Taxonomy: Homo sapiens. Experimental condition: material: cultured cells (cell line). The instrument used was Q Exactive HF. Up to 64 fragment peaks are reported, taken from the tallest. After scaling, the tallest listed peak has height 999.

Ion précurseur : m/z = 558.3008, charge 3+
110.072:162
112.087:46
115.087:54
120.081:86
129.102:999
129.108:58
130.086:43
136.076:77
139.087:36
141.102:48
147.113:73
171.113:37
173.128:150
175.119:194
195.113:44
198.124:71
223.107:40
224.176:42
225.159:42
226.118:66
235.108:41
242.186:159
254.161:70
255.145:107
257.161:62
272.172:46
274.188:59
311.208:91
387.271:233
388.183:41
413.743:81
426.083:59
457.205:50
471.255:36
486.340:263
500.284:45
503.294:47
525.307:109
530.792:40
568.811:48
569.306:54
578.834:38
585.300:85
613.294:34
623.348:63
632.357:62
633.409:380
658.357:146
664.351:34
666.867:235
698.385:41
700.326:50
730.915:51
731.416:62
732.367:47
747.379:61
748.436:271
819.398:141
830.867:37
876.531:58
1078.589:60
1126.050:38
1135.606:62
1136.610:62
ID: no confident match
Precursor neutral mass: 1671.881 Da